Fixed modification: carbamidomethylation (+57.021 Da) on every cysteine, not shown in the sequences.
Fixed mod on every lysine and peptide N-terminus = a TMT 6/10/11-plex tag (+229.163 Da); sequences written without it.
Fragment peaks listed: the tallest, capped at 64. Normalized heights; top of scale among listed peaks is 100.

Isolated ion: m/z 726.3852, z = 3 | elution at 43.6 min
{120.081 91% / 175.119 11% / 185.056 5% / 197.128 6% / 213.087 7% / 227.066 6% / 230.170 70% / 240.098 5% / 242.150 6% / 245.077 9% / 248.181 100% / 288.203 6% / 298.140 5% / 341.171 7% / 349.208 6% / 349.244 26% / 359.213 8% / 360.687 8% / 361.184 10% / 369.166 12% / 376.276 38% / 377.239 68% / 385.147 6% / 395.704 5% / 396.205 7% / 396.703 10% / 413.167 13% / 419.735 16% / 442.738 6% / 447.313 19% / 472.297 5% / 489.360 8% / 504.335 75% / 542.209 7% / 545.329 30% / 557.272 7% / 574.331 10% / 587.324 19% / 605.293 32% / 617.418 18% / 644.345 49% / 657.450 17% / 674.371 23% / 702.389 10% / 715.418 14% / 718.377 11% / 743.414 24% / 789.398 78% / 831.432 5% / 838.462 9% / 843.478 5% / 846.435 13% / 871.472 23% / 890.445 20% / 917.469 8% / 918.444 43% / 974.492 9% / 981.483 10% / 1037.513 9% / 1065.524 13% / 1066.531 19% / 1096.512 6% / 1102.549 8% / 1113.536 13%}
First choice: ELDGVQLQFSEQGTQIR
Reliability: firm, 99%
Elemental formula: C91[13C]4H154N25[15N]O32
Calculated mass: 2176.1327 Da
Bonds covered: 12 of 16
Protein: Golgin B1 (Golgb1, G3V6A8)
Protein positions: 810-826
Protein's organism: Rattus norvegicus
Peak assignments:
{120.081 91% [imm F] / 175.119 11% [y(1)] / 185.056 5% [?] / 197.128 6% [?] / 213.087 7% [?] / 227.066 6% [?] / 230.170 70% [tag ion] / 240.098 5% [?] / 242.150 6% [?] / 245.077 9% [?] / 248.181 100% [?] / 288.203 6% [y(2)] / 298.140 5% [?] / 341.171 7% [?] / 349.208 6% [?] / 349.244 26% [?] / 359.213 8% [b(1)] / 360.687 8% [?] / 361.184 10% [?] / 369.166 12% [?] / 376.276 38% [?] / 377.239 68% [?] / 385.147 6% [?] / 395.704 5% [?] / 396.205 7% [?] / 396.703 10% [?] / 413.167 13% [?] / 419.735 16% [?] / 442.738 6% [?] / 447.313 19% [?] / 472.297 5% [b(2)] / 489.360 8% [?] / 504.335 75% [?] / 542.209 7% [?] / 545.329 30% [?] / 557.272 7% [?] / 574.331 10% [y(5)] / 587.324 19% [b(3)] / 605.293 32% [?] / 617.418 18% [?] / 644.345 49% [b(4)] / 657.450 17% [?] / 674.371 23% [?] / 702.389 10% [y(6)] / 715.418 14% [a(5)] / 718.377 11% [?] / 743.414 24% [b(5)] / 789.398 78% [?] / 831.432 5% [y(7)] / 838.462 9% [?] / 843.478 5% [a(6)] / 846.435 13% [?] / 871.472 23% [b(6)] / 890.445 20% [?] / 917.469 8% [?] / 918.444 43% [?] / 974.492 9% [?] / 981.483 10% [?] / 1037.513 9% [?] / 1065.524 13% [y(9)] / 1066.531 19% [?] / 1096.512 6% [?] / 1102.549 8% [?] / 1113.536 13% [?]}

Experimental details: Sample species: Rattus norvegicus. Conditions of this sample: material: whole brain. Peptides were generated by digestion with trypsin. MS instrument: Orbitrap Fusion | fragmentation: HCD.